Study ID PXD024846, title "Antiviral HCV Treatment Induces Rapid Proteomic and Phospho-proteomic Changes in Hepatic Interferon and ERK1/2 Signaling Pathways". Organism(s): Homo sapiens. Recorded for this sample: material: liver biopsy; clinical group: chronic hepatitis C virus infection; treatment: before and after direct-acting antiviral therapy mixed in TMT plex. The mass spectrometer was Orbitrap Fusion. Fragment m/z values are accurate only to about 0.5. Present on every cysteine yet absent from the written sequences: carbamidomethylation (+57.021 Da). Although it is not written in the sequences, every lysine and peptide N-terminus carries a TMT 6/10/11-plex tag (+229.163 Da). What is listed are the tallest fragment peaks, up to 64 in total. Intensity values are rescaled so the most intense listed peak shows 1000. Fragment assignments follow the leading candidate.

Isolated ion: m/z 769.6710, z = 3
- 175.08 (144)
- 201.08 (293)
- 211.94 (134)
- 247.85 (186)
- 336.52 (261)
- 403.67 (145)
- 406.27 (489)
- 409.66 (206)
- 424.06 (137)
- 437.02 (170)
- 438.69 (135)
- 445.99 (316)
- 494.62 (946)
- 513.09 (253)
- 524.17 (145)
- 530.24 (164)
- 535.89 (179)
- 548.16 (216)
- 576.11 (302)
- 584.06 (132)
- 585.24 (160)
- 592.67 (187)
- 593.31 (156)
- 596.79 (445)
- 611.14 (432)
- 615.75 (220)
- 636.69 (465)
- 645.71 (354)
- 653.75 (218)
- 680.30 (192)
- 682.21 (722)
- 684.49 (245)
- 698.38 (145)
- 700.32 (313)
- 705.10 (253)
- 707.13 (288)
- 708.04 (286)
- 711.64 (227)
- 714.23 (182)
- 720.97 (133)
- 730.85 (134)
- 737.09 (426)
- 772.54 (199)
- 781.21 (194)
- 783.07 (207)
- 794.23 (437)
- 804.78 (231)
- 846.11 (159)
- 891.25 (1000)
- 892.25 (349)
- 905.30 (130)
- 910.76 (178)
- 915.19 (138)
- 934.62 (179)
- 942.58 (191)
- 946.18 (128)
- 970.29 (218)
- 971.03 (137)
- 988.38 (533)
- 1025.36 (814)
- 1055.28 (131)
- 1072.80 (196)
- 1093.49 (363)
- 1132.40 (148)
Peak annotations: y1 +R = 175.08, y4 +SGS = 406.27, y7 +TAE = 707.13, y8 +S = 794.23, y9 +P = 891.25, y9^2 = 445.99, y10 +P = 988.38, y10^2 = 494.62, y11^2 +T(ph) = 585.24, b3 +S(ph)VD = 611.14, b4 +A = 682.21, b7 +LDD = 1025.36, y12-98^2 = 592.67, parent-98^3 = 737.09, y9 13C = 892.25
First choice: S(ph)VDALDDLT(ph)PPSTAESGSR (99%)
Modified residues: phosphorylation on S1 and phosphorylation on T9
Intensity explained: 42%
Backbone bonds with an ion: 10 of 18
From protein: Lipolysis-stimulated lipoprotein receptor (LSR, Q86X29)
Species: Homo sapiens